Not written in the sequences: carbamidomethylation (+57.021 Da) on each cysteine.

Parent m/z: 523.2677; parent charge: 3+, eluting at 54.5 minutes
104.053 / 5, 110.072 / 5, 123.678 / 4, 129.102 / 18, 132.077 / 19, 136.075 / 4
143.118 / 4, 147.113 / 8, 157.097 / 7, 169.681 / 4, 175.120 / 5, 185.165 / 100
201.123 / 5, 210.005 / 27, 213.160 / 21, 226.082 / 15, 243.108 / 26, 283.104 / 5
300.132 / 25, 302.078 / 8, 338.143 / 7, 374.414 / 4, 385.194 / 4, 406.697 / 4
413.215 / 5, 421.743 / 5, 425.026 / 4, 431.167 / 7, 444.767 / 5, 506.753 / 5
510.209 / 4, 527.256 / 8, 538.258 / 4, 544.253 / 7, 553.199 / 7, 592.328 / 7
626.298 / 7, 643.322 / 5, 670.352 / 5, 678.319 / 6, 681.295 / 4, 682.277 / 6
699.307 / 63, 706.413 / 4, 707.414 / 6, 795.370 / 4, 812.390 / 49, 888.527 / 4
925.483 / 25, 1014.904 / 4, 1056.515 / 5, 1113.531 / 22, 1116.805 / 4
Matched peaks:
104.053  M immonium
110.072  H immonium
129.102  y1-H2O
147.113  y1
185.165  a2
213.160  b2
243.108  NQ internal
300.132  NQG internal
406.697  y7++
413.215  y3
431.167  NQGM internal
527.256  y4
626.298  b6-NH3
643.322  b6
678.319  y12++
681.295  y6-H2O
682.277  y6-NH3
699.307  y6
795.370  y7-NH3
812.390  y7
925.483  y8
1056.515  y9
1113.531  y10
Rank 1: LVNQGMILGDNHEK
Confidence: 99%
Lower-ranked matches: none
Modifications: none
Cleavages seen: 9 of 13
Neutral mass: 1566.781 Da
Order not shown by the fragments: L1-V2, N3-Q4, G9-D10, H12-E13

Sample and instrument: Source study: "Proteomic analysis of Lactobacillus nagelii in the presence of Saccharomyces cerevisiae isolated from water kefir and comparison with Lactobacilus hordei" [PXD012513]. Conditions of this sample: organism: Liquorilactobacillus hordei; strain: TMW 1.1822; material: whole culture cells; treatment: none (single culture); time: 10 hour; medium: water kefir medium. Proteins were subjected to digestion with trypsin. Measured on Q Exactive HF (HCD).